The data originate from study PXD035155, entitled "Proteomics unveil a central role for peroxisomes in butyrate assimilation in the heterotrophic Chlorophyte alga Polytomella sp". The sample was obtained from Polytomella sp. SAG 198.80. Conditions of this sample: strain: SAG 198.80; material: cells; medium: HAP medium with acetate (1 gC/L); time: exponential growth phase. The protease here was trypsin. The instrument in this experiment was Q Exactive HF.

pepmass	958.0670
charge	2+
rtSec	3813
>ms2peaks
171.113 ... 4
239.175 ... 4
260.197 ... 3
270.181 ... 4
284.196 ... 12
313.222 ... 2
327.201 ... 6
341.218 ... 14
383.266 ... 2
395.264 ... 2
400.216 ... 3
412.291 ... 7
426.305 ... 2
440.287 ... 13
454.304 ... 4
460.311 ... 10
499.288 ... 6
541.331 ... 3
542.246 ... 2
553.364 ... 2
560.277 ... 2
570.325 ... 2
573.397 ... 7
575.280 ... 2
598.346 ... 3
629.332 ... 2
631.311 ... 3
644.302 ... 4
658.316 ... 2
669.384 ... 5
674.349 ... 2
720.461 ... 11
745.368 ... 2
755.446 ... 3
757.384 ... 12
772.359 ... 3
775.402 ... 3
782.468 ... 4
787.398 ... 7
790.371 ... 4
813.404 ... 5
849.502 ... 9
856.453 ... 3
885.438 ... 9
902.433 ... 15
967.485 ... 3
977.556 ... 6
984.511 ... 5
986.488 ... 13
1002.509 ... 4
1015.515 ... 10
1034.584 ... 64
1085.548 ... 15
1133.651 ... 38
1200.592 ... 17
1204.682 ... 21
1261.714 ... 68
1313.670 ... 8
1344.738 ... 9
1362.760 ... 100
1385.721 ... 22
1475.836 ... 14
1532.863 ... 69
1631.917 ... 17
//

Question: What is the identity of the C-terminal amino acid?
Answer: Lysine, i.e. K.

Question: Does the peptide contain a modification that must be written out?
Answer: Negative.

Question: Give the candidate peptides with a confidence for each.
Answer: VAIVGITGAVGQEFLTVLK, probability 0.99

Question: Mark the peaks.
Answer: y13 1362.760 | y15 1532.863 | y12 1261.714 | y9 1034.584 | y10 1133.651 | y11 1204.682 | y16 1631.917 | internal-AIVG 341.218 | y14 1475.836 | b5 440.287 | b3 284.196 | y6 720.461 | y4 460.311 | y7 849.502 | y13-H2O 1344.738 | y5 573.397 | a5 412.291 | y8 977.556 | b9 782.468 | b2 171.113 | internal-IVG 270.181 | y2 260.197 | b6 553.364 | b4 383.266

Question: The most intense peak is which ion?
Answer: The peak at m/z 1362.760 is the ion y13, which here means the last 13 residues (TGAVGQEFLTVLK), charge 1+.

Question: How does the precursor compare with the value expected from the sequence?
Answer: Theory gives m/z 958.0668; the error is then +0.2 ppm.

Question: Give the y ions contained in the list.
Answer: y2, y4, y5, y6, y7, y8, y9, y10, y11, y12, y13, y14, y15 and y16.

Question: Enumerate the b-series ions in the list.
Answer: b2, b3, b4, b5, b6 and b9.